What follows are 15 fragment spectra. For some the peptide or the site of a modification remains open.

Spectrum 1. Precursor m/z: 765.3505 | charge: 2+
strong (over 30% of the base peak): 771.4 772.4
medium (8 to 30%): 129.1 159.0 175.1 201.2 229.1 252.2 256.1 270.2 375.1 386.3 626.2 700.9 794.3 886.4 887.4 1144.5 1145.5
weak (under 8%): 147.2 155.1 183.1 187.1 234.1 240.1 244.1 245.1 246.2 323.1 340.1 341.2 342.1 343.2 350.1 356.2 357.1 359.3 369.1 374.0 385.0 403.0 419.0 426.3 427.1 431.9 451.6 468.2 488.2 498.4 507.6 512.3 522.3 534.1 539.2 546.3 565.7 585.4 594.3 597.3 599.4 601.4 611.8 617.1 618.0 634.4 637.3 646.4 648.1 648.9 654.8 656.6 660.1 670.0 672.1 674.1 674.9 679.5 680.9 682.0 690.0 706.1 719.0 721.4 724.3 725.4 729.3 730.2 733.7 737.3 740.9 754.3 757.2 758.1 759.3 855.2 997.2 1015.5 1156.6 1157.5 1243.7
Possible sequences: unknown
Precursor neutral mass: 1528.686 Da

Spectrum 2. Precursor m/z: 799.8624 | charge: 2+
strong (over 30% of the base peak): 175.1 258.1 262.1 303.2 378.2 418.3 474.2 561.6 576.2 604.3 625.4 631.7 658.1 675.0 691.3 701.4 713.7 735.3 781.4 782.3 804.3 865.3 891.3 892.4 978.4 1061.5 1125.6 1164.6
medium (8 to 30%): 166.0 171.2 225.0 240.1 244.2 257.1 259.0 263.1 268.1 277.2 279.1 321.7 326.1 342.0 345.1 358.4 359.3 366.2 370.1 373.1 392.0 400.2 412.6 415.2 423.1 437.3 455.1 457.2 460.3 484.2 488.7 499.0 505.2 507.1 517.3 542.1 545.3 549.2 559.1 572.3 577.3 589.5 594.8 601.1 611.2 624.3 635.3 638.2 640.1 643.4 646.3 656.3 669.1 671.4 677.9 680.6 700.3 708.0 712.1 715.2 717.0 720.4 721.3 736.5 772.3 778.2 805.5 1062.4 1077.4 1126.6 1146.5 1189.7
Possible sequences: {"SGLSQSM(ox)SIDAQDSR as its M+1 isotope": "very strong"}
From protein: Cordon-bleu protein-like 1 (Cobll1, Q3UMF0) | Residues: 1259-1273 | Precursor neutral mass: 1597.710 Da (M+1 peak) | Order not shown by the fragments: S1-L3, Q5-M7, Q12-D13
Peak identities: 175.1 y1+, 240.1 b3-H2O+, 258.1 b3+, 262.1 y2+, 345.1 b4+, 455.1 b5-H2O+, 505.2 y4+, 576.2 y5+, 577.3 y5+ isotope, 691.3 y6+, 804.3 y7+, 891.3 y8+, 892.4 y8+ isotope

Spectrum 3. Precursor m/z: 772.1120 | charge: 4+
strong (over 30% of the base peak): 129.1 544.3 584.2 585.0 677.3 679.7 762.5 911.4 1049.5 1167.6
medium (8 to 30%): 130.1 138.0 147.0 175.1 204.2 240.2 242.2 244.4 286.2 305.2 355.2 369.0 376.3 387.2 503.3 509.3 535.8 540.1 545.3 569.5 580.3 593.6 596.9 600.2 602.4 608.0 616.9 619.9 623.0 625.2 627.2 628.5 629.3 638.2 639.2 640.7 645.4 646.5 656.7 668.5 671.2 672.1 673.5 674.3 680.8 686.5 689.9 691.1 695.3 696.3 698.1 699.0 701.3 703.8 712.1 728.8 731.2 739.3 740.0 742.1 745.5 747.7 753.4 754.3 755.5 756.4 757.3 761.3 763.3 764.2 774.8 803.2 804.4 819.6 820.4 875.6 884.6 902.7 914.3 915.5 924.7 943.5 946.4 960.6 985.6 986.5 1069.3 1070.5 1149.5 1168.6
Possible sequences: none found
Precursor neutral mass: 3084.419 Da

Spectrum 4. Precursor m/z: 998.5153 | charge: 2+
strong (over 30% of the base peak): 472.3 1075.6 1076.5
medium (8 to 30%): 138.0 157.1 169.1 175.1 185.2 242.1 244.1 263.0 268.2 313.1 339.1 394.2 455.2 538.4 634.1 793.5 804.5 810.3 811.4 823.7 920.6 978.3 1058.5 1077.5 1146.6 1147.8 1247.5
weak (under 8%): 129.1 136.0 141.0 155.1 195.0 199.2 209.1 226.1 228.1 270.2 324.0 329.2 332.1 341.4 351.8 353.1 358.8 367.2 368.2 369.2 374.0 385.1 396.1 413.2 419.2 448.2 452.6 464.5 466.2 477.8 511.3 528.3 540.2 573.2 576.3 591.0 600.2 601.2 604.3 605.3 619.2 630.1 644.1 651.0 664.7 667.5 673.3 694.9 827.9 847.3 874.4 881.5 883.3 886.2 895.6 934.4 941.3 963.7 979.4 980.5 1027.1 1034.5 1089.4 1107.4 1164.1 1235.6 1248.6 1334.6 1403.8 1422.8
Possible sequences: {"ALQDM(ox)SSTAPPAPLQPSIR": "very strong"}
From protein: Phosphatidylinositol 3,4,5-trisphosphate 5-phosphatase 2 (Inppl1, Q6P549) | Residues: 285-303 | Precursor neutral mass: 1995.016 Da | Order not shown by the fragments: A1-L2, D4-S6, P13-L14, P16-I18
Peak identities: 157.1 a2+ or y1-H2O+, 175.1 y1+, 185.2 b2+, 270.2 y2-H2O+, 313.1 b3+, 455.2 y4-NH3+, 472.3 y4+, 538.4 y10++, 600.2 y5+, 634.1 a6+, 810.3 y7+, 811.4 y7+ isotope, 881.5 y8+, 1058.5 y10-NH3+, 1075.6 y10+, 1076.5 y10+ isotope, 1146.6 y11+, 1147.8 y11+ isotope, 1247.5 y12+, 1248.6 y12+ isotope, 1334.6 y13+

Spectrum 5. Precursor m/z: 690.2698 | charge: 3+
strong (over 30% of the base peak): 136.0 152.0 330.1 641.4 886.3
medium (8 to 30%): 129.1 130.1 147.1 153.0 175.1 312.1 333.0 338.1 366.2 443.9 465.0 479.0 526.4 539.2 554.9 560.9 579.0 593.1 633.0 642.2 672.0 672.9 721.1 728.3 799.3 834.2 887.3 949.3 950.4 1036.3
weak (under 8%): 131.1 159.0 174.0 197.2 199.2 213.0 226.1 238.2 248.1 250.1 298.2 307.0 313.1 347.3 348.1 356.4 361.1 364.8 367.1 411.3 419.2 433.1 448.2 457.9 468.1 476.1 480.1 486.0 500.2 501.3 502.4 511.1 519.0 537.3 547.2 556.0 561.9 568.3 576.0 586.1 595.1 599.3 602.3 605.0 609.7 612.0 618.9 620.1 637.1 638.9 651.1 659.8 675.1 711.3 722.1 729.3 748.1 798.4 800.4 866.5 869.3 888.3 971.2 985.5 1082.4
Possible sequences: {"SSS(ph)M(ox)SS(ph)IDLVSASDDVHR": "very weak", "SS(ph)SM(ox)SS(ph)IDLVSASDDVHR": "very weak", "S(ph)SSM(ox)SS(ph)IDLVSASDDVHR": "very weak", "SSSM(ox)S(ph)S(ph)IDLVSASDDVHR": "very weak"}
The doubt is over which residue is modified.
Precursor neutral mass: 2067.788 Da
Peak identities under the best match: 147.1 a2+, 175.1 y1+ or b2+, 312.1 y2+, 411.3 y3+, 443.9 y8++, 526.4 y4+, 576.0 b5+, 641.4 y5+, 642.2 y5+ isotope, 711.3 y6-NH3+, 728.3 y6+, 729.3 y6+ isotope, 799.3 y7+, 800.4 y7+ isotope, 869.3 y8-NH3+, 886.3 y8+, 887.3 y8+ isotope, 971.2 b8+, 985.5 y9+

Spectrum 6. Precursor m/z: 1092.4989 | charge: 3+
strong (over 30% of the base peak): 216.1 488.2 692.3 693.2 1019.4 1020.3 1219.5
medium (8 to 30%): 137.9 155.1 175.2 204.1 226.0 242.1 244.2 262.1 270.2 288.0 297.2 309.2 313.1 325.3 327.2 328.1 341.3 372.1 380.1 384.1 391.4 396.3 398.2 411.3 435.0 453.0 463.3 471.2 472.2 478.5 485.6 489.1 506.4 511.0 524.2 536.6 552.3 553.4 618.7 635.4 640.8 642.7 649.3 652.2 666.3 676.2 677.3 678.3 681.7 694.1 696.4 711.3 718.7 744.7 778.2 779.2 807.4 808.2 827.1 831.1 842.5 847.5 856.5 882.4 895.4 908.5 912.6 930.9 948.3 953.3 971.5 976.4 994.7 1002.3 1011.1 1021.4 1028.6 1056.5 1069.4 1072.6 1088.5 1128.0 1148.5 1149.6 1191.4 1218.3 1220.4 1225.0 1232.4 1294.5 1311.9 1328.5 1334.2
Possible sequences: {"SQLQALHIGM(ox)DSSSIGSGPGDAEPDDGFPESR as its M+2 isotope": "very strong"}
From protein: Rho-associated protein kinase 2 (Rock2, P70336) | Residues: 1121-1152 | Precursor neutral mass: 3274.475 Da (M+2 peak) | Order not shown by the fragments: S1-Q2, L3-S12, S13-P19, G20-D21, P24-D25, P29-E30
Peak identities: 175.2 y1+, 216.1 b2+, 262.1 y2+, 471.2 y4-NH3+, 488.2 y4+, 489.1 y4+ isotope, 635.4 y5+, 649.3 b12++, 692.3 y6+, 693.2 y6+ isotope, 696.4 y13++, 807.4 y7+, 1019.4 y9+, 1020.3 y9+ isotope, 1128.0 b23++, 1148.5 y10+, 1149.6 y10+ isotope, 1219.5 y11+, 1220.4 y11+ isotope

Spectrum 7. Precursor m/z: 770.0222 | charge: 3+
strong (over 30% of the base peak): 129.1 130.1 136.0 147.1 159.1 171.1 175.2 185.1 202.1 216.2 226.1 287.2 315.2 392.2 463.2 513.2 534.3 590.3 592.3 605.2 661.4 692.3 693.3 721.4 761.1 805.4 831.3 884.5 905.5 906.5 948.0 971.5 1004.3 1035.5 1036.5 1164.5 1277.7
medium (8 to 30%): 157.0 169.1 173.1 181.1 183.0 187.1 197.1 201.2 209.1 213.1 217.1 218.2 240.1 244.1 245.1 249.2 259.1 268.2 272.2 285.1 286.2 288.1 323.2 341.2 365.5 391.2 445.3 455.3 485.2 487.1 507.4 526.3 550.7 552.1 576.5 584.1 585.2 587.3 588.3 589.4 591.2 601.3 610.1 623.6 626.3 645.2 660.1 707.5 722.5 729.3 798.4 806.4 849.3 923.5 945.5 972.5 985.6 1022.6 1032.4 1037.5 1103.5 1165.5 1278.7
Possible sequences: {"NSTPFM(ox)AEHLEETLSAASSNR": "very strong"}
From protein: Eukaryotic translation initiation factor 4E transporter (Eif4enif1, Q9EST3) | Residues: 452-472 | Precursor neutral mass: 2307.045 Da | Order not shown by the fragments: N1-S2, T3-H9, S18-N20
Peak identities: 175.2 y1+, 202.1 b2+, 285.1 b3-H2O+, 463.2 y4+, 534.3 y5+, 587.3 y6-H2O+, 605.2 y6+, 692.3 y7+, 693.3 y7+ isotope, 805.4 y8+, 906.5 y9+, 923.5 b17++, 1035.5 y10+, 1036.5 y10+ isotope, 1164.5 y11+, 1165.5 y11+ isotope, 1277.7 y12+, 1278.7 y12+ isotope

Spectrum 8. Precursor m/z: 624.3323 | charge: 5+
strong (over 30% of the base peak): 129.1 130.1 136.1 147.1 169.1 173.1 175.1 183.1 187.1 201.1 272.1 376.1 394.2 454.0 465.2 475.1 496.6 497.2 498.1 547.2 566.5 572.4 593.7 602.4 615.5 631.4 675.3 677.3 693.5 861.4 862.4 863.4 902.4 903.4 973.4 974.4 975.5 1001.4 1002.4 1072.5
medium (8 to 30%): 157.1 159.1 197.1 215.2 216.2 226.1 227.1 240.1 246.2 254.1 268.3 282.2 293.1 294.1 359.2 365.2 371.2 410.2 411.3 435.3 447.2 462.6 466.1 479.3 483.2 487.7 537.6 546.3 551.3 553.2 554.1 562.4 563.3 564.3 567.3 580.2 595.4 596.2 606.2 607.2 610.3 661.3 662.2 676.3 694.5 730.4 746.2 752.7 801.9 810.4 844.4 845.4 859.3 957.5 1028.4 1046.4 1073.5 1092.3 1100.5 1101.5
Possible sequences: {"QDDRPPLTSLLSKPAIPPVASSTDM(ox)LHSK": "very strong"}
From protein: Cytoskeleton-associated protein 5 (Ckap5, A2AGT5) | Residues: 1953-1981 | Precursor neutral mass: 3116.625 Da | Order not shown by the fragments: Q1-D3, R4-L10, L11-A15, I16-T23, M25-L26, H27-S28
Peak identities: 129.1 y1-H2O+, 147.1 y1+, 216.2 y2-H2O+ or a2+, 226.1 b2-H2O+, 227.1 b2-NH3+, 359.2 b3+, 371.2 y3+, 562.4 b10++, 631.4 y5+, 746.2 y6+, 810.4 b15++

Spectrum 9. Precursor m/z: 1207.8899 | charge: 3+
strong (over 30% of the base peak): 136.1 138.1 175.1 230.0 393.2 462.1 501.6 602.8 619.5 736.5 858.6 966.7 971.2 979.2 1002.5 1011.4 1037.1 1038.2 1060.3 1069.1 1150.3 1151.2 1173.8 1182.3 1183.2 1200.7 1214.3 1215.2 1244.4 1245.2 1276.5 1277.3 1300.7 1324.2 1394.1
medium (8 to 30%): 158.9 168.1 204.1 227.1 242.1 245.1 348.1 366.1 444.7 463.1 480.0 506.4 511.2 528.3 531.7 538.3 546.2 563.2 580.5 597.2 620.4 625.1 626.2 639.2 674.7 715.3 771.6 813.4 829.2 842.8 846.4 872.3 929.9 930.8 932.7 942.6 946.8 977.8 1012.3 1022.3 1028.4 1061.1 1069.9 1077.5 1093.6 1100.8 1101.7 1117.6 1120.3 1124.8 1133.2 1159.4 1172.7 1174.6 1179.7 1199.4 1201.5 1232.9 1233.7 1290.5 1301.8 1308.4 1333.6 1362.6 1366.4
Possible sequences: {"NDYSYWLSTPEPM(ox)PM(ox)SM(ox)APISGDNIRPFISR as its M+1 isotope": "very strong"}
From protein: Collagen alpha-1(IV) chain (Col4a1, P02463) | Residues: 1517-1547 | Precursor neutral mass: 3620.648 Da (M+1 peak) | Order not shown by the fragments: N1-D2, Y5-W6, S8-E11, P12-M13, P14-S16, M17-A18, P19-G22, N24-R26, P27-S30
Peak identities: 136.1 imm. Y, 158.9 imm. W, 175.1 y1+, 230.0 b2+, 245.1 y2-NH3+, 393.2 b3+, 462.1 b4-H2O+, 480.0 b4+, 619.5 y5+, 620.4 y5+ isotope, 626.2 b5-NH3+, 674.7 y18+++, 736.5 y13++, 829.2 b6+, 942.6 b7+, 966.7 b16++, 1002.5 y8+, 1011.4 y18++ or b8-H2O+, 1117.6 y9+, 1133.2 y20++

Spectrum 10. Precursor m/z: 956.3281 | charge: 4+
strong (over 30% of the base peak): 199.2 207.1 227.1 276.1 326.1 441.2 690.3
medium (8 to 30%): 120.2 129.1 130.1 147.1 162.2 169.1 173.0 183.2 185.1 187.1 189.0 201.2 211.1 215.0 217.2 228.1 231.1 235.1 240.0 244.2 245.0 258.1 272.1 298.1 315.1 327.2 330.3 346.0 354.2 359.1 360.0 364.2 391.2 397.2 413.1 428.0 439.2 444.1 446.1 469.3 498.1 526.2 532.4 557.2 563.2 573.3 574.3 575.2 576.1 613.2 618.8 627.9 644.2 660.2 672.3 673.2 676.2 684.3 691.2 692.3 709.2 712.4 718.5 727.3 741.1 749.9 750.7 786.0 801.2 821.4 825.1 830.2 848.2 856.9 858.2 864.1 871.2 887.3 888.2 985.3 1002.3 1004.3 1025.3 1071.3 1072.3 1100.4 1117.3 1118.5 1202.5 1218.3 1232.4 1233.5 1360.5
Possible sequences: unassigned
Precursor neutral mass: 3821.283 Da

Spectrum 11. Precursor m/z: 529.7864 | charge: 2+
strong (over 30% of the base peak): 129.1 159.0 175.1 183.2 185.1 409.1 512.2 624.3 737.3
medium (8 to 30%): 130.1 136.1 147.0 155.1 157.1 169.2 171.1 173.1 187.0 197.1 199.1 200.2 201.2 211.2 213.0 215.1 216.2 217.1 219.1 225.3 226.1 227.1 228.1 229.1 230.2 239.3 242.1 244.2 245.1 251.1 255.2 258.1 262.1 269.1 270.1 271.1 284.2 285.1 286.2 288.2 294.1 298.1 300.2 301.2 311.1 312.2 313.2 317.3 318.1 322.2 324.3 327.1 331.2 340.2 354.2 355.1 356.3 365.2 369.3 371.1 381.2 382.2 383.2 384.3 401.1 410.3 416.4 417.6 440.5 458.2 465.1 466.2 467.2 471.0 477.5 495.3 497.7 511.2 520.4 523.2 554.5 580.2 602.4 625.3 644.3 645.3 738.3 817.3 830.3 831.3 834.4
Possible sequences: {"(pyro)-QLPITNFSR": "very strong"}
From protein: Filamin-A (Flna, Q8BTM8) | Residues: 182-190 | Precursor neutral mass: 1057.558 Da | Order not shown by the fragments: Q1-L2
Peak identities: 157.1 y1-H2O+, 175.1 y1+, 197.1 a2+, 245.1 y2-NH3+, 262.1 y2+, 294.1 a3+, 322.2 b3+, 409.1 y3+, 523.2 y4+, 624.3 y5+, 625.3 y5+ isotope, 737.3 y6+, 738.3 y6+ isotope, 834.4 y7+

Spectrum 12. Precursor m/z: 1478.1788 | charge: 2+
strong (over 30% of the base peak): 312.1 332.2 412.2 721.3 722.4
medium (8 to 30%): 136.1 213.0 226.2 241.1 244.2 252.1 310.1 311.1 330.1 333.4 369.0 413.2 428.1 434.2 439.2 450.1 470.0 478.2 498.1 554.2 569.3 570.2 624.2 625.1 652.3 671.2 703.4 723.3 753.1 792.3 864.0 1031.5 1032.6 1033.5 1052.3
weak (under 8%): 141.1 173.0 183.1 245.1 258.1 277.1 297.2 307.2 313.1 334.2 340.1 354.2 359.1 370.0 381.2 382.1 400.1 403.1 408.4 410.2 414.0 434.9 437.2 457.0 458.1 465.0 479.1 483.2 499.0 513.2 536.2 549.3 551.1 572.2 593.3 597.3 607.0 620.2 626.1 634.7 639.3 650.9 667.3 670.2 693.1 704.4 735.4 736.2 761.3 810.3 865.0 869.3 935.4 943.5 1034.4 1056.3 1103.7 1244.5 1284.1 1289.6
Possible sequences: unassigned
Precursor neutral mass: 2954.343 Da

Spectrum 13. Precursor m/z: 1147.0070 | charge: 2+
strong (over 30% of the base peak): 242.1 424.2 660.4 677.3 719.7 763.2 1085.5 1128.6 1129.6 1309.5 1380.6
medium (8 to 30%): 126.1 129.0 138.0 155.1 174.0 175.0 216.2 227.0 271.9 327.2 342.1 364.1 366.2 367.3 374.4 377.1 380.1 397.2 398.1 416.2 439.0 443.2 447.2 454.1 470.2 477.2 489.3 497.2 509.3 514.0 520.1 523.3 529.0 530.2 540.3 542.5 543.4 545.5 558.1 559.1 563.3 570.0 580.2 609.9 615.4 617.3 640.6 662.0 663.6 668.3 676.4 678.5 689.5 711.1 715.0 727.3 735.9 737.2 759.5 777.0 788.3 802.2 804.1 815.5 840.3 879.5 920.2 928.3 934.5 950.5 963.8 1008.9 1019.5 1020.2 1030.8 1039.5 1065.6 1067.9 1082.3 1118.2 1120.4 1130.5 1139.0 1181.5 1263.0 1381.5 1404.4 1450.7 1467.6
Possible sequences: {"(pyro)-QSKPEDSASAEDMEQPPGPGPR": "very strong"}
From protein: Gem-associated protein 5 (Gemin5, Q8BX17) | Residues: 1313-1334 | Precursor neutral mass: 2291.999 Da | Order not shown by the fragments: Q1-K3, E5-D6, S7-A8, E11-D12, E14-Q15, P17-P21
Peak identities: 175.0 y1+, 327.2 b3+, 424.2 b4+, 563.3 y6-NH3+, 580.2 y6+, 668.3 b6+, 677.3 y7+, 678.5 y7+ isotope, 727.3 a7+, 788.3 y8-NH3+, 934.5 y9+, 1065.6 y10+, 1085.5 a11+, 1309.5 y12+, 1380.6 y13+, 1381.5 y13+ isotope, 1467.6 y14+

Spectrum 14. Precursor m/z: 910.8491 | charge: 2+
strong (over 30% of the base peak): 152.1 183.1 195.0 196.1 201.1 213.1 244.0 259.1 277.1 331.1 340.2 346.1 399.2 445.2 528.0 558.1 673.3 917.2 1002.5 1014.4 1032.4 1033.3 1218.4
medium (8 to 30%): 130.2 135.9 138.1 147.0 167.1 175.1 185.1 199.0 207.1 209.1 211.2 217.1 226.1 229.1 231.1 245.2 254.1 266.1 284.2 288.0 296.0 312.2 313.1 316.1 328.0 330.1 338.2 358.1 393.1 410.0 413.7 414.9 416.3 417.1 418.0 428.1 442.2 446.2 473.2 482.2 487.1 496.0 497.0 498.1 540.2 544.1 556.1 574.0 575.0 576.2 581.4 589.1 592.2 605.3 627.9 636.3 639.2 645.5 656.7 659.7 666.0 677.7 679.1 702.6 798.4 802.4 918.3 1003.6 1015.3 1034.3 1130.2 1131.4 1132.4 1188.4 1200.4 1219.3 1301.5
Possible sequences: {"EVEM(ox)SVDDEDINSS(ph)R": "moderate", "EVEM(ox)SVDDEDINS(ph)SR": "very weak"}
The doubt is over which residue is modified.
From protein: Anillin (Anln, Q8K298) | Residues: 544-558 | Precursor neutral mass: 1819.684 Da
Peak identities under the best match: 175.1 y1+, 201.1 a2+, 211.2 b2-H2O+, 229.1 b2+, 244.0 y2-H3PO4+, 330.1 a3+, 331.1 y3-H3PO4+, 340.2 b3-H2O+, 358.1 b3+, 445.2 y4-H3PO4+, 487.1 b4-H2O+, 558.1 y5-H3PO4+, 592.2 b5+, 673.3 y6-H3PO4+ or b6-H2O+, 802.4 y7-H3PO4+, 1032.4 y9-H3PO4+ or b9-H2O+, 1130.2 y9+, 1131.4 y10-H3PO4+, 1132.4 y10-H3PO4+ isotope, 1218.4 y11-H3PO4+, 1219.3 y11-H3PO4+ isotope

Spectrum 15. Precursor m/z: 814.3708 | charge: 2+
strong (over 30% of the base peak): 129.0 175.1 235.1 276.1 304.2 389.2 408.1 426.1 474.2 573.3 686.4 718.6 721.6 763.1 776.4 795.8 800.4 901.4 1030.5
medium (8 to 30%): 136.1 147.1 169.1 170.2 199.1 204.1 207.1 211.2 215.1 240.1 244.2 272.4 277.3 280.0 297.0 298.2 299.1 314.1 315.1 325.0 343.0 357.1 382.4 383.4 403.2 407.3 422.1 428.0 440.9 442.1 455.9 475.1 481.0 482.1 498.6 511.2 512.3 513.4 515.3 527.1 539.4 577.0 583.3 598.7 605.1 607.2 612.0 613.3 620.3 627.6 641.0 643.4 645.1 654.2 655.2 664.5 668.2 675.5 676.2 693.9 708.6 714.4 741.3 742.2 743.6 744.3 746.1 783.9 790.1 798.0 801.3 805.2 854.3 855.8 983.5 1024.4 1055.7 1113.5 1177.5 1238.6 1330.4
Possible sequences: {"M(ox)SSEM(ox)ETNIVAVER": "very strong"}
From protein: Multidrug resistance-associated protein 1 (Abcc1, O35379) | Residues: 1247-1260 | Precursor neutral mass: 1626.727 Da | Order not shown by the fragments: M1-S2, S3-E4
Peak identities: 175.1 y1+, 207.1 a2+, 235.1 b2+, 304.2 y2+, 403.2 y3+, 474.2 y4+, 475.1 y4+ isotope, 573.3 y5+, 686.4 y6+, 800.4 y7+, 801.3 y7+ isotope, 901.4 y8+, 1030.5 y9+, 1177.5 y10+

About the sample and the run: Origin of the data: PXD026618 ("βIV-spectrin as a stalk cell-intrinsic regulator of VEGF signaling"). The material is from Mus musculus. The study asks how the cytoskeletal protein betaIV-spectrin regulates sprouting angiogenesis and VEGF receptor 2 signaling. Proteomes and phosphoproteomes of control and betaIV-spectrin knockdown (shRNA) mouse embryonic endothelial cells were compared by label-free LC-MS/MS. Instrument = Orbitrap Fusion Lumos. Expect fragment mass errors of up to 0.5 m/z.